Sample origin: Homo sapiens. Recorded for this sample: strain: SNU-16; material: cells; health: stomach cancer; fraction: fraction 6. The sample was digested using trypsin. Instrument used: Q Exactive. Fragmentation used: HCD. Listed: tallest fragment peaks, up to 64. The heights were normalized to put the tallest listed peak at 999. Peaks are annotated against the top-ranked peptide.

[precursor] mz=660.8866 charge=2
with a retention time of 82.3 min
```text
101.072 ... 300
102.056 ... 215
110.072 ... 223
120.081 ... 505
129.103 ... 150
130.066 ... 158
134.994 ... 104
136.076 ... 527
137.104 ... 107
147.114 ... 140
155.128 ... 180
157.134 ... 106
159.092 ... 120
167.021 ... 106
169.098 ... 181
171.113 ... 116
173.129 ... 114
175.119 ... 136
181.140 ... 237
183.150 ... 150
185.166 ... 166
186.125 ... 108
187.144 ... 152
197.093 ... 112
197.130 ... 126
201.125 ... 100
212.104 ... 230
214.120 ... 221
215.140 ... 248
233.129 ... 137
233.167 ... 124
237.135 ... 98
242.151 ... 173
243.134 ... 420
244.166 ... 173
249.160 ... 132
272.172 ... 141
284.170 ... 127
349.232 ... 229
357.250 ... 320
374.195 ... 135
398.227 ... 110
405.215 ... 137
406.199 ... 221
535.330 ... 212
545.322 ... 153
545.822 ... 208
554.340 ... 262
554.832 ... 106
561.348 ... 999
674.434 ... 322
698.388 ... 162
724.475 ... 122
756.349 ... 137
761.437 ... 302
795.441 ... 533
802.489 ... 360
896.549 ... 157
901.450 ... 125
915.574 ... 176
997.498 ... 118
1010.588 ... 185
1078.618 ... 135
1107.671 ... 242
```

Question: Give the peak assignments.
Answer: 181.140: y(1) +R[+6.0201] | 561.348: y(5) | 674.434: y(6) +I | 802.489: y(7) +Q | 915.574: y(8) +L | 243.134: b(2) +LE | 406.199: b(3) +Y | 349.232: y(3)-H2O | 272.172: y(5)-H2O^2 | 215.140: a(2) | 405.215: int YLQ | 101.072: Q immonium | 102.056: E immonium | 136.076: Y immonium

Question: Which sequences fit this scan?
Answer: LEYLQIPPVSR[+6.0201]
P(correct): 0.99

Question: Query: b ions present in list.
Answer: b2 and b3.

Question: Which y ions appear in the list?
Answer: y1, y5, y6, y7 and y8.

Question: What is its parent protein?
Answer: Derlin-2 (DERL2, Q9GZP9), residues 8 to 18.

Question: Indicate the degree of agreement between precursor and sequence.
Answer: The theoretical m/z is 660.8845, which gives an error of +3.2 ppm.